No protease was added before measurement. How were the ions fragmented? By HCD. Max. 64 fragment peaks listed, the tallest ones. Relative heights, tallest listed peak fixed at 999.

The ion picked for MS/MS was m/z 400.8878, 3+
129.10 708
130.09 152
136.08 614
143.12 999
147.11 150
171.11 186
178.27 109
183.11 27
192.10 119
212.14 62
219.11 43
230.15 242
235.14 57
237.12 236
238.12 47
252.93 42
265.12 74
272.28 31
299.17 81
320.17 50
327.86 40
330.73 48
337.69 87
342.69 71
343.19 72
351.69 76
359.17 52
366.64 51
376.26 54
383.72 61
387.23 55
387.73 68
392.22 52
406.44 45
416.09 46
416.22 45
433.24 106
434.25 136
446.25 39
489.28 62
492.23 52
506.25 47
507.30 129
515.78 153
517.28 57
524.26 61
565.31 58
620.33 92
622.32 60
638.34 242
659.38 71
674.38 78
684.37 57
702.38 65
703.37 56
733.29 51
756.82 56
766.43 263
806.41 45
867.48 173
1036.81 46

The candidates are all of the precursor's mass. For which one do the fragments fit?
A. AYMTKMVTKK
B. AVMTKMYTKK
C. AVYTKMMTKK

AVYTKMMTKK, labeled C.

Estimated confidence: 99%
Ion assignments:
- 129.10: y1-H2O
- 130.09: y1-NH3
- 136.08: imm Y
- 143.12: a2
- 147.11: y1
- 171.11: b2
- 212.14: int. TK-H2O
- 230.15: int. TK
- 237.12: int. YT-CO
- 238.12: int. YT-CO 13C
- 265.12: int. YT
- 376.26: y3
- 383.72: y6 2+
- 434.25: y7 2+
- 492.23: int. TKMM
- 507.30: y4
- 515.78: y8 2+
- 565.31: y9 2+
- 620.33: y5-H2O
- 638.34: y5
- 766.43: y6
- 867.48: y7